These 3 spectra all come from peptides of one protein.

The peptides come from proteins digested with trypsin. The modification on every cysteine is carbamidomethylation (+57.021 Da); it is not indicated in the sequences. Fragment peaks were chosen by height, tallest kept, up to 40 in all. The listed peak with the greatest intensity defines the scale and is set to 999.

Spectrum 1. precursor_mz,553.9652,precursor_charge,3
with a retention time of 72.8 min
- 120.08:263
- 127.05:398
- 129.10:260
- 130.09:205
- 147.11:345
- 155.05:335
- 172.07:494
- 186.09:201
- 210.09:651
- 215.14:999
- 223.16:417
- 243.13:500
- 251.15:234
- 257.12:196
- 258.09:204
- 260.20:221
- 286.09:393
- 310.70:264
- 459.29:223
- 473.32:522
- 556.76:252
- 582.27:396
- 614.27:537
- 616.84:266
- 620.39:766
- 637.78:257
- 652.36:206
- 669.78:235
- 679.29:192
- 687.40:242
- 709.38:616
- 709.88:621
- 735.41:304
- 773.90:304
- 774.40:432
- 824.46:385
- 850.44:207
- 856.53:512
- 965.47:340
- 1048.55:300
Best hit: IENAALSHHLDQALK
P(correct): 99%
Identified fragments: y1-H2O at 129.10, y1-NH3 at 130.09, y1 at 147.11, a2 at 215.14, b2 at 243.13, int NAA at 257.12, y2 at 260.20, y4 at 459.29, y11²⁺ at 616.84, y12²⁺ at 652.36, y6 at 687.40, y13²⁺ at 709.38, y13²⁺ M+1 at 709.88, y14²⁺ at 773.90, y14²⁺ M+1 at 774.40, y7 at 824.46, y9 at 1048.55

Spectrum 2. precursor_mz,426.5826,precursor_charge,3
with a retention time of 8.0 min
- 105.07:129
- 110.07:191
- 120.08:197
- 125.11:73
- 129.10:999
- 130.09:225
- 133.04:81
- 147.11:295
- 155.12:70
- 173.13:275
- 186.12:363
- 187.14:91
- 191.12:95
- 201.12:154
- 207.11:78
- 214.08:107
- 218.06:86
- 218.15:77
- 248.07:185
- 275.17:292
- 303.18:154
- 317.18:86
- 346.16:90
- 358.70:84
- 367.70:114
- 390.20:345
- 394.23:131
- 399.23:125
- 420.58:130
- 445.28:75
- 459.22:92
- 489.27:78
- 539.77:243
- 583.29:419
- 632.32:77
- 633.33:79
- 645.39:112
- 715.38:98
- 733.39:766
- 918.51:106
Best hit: ERIPHTVLNAK
P(correct): 99%
Identified fragments: immonium H at 110.07, y1-H2O at 129.10, y1-NH3 at 130.09, y1 at 147.11, b3-H2O²⁺ at 191.12, y2-NH3 at 201.12, y2 at 218.15, b5²⁺ at 317.18, b6-H2O²⁺ at 358.70, b6²⁺ at 367.70, b3 at 399.23, parent-H2O³⁺ at 420.58, y4 at 445.28, y6 at 645.39

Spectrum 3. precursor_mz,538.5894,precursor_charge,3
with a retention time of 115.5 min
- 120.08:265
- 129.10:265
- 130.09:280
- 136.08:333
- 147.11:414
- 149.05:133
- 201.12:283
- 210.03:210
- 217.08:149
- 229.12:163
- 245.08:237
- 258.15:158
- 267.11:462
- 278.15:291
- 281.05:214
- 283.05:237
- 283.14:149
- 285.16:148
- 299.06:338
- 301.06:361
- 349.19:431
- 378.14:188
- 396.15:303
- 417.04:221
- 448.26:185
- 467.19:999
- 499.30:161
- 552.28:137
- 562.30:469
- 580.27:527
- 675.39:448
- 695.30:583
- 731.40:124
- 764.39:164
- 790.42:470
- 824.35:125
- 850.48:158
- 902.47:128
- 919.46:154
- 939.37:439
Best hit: HEEALDEDLNVAMK
P(correct): 99%
Identified fragments: y1-H2O at 129.10, y1-NH3 at 130.09, y1 at 147.11, int LD-CO at 201.12, int DE-CO at 217.08, int LD at 229.12, int DE at 245.08, b2 at 267.11, y2 at 278.15, int NVA at 285.16, y3 at 349.19, b3-H2O at 378.14, b3 at 396.15, y4 at 448.26, b4 at 467.19, y5 at 562.30, b5 at 580.27, y6 at 675.39, b6 at 695.30, y7 at 790.42, b7 at 824.35, y8 at 919.46, b8 at 939.37

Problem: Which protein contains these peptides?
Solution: Protein translocase subunit SecA (secA, O25475, Helicobacter pylori).

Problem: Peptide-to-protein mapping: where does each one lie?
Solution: IENAALSHHLDQALK (290-304), ERIPHTVLNAK (461-471), HEEALDEDLNVAMK (816-829).

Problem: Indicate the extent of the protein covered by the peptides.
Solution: 40 of the 865 residues, or 5%.